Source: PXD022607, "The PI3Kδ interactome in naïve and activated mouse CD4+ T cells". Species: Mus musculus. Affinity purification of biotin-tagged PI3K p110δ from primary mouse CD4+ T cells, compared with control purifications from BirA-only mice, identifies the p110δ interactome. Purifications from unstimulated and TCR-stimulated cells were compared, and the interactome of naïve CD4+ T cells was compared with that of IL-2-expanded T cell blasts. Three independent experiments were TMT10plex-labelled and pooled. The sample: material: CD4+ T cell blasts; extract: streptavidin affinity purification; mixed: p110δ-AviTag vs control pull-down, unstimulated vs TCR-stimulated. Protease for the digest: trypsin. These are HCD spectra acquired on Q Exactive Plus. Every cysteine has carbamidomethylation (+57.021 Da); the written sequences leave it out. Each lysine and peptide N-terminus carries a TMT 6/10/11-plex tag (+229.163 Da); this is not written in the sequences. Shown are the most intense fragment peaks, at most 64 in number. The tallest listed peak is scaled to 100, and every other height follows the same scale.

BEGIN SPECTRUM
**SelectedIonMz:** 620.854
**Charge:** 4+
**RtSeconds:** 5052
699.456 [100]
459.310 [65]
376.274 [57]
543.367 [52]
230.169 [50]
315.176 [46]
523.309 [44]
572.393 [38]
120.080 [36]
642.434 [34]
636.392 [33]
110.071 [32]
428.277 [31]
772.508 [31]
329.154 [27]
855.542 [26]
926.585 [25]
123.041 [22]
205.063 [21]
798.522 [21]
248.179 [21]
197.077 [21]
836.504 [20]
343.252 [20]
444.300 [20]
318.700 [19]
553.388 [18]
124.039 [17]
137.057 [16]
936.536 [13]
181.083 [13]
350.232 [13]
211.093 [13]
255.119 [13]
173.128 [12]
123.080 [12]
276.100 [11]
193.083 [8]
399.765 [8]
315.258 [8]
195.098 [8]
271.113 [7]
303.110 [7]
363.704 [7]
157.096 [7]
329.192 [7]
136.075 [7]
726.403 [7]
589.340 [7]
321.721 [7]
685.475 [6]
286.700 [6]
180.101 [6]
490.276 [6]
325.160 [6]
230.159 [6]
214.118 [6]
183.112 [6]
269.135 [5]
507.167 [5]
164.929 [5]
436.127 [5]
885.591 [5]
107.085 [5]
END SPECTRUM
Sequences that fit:
- ITVVGVGAVGM[+15.9949]ACAISILM[+15.9949]K [0.99]
Elemental formula: C103[13C]8H196N24[15N]2O30S3
Theoretical neutral mass: 2479.3982 Da
Explained intensity: 57%
Bonds covered: 12 of 19
Fragment assignments: int GVG at 214.118 | tag ion at 230.169 | int GM[+15.9949]A at 276.100 | y3-CH4SO++ at 286.700 | int ACA at 303.110 | a1 at 315.258 | y3++ at 318.700 | b1 at 343.252 | y1 at 376.274 | int GM[+15.9949]AC at 436.127 | b2 at 444.300 | y2-CH4SO at 459.310 | y2 at 523.309 | b3 at 543.367 | y3-CH4SO at 572.393 | y3 at 636.392 | b4 at 642.434 | y4-CH4SO at 685.475 | b5 at 699.456 | y5-CH4SO at 772.508 | b6 at 798.522 | y5 at 836.504 | b7 at 855.542 | y6-CH4SO at 885.591 | b8 at 926.585